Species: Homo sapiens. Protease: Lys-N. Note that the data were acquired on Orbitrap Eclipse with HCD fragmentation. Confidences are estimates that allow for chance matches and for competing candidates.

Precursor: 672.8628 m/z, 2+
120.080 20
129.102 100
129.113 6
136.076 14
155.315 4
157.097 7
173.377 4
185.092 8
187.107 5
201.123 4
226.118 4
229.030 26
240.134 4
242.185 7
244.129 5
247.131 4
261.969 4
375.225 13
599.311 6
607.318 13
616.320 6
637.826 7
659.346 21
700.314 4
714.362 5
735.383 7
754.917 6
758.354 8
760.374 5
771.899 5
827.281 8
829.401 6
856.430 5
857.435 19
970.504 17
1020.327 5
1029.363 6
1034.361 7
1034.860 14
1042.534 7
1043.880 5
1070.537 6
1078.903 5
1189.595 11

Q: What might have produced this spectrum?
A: KEELEEVIKDI
Match confidence: confident, 99%
Alternatives: none found

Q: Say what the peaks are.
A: 247.131: y2, 375.225: y3, 758.354: b6, 857.435: b7, 970.504: b8, 607.318: b10²⁺, 240.134: b2-H2O

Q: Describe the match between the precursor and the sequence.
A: With a calculated m/z of 672.8665, the error comes to -5.5 ppm.

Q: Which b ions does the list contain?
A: b6, b7, b8 and b10.

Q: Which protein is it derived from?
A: Proteasome subunit alpha type-5 (PSMA5, P28066), residues 231 to 241.